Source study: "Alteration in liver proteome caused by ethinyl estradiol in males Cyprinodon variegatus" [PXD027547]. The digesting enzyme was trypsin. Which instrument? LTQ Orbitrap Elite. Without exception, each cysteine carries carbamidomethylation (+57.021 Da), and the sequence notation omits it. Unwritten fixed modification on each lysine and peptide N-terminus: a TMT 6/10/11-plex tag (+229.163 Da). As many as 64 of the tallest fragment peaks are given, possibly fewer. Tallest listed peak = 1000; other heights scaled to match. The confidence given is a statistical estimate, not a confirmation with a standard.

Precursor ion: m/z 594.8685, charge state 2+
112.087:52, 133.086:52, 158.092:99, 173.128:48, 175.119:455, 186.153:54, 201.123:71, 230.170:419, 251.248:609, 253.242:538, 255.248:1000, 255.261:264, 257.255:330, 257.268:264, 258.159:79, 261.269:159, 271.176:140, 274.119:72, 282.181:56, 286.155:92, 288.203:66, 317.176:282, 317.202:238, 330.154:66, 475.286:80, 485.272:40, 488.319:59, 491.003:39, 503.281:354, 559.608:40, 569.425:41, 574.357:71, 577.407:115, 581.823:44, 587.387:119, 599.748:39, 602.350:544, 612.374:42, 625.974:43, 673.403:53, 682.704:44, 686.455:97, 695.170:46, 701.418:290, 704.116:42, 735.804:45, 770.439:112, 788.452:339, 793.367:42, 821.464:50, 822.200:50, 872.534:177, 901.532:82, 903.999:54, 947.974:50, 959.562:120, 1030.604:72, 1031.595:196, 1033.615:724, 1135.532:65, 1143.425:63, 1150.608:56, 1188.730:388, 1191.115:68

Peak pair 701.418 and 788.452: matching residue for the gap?
The difference is 87.034, which corresponds to serine (S), residue mass 87.032.

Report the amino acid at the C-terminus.
It is arginine (R).

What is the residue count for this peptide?
Number of residues: 8.

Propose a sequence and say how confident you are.
SWVVSLLR (0.99)

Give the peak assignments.
b3 at 602.35 | y1 at 175.12 | cleaved tag at 230.17 | precursor at 1188.73 | b2 at 503.28 | b5 at 788.45 | b4 at 701.42 | b1 at 317.20 | y7 at 872.53 | y2-17 at 271.18 | y5 at 587.39 | b5-18 at 770.44 | y1-17 at 158.09 | y6 at 686.46 | b6 at 901.53 | a2 at 475.29 | a3 at 574.36 | y2 at 288.20 | y4 at 488.32 | R-17 immonium at 112.09 | b2-18 at 485.27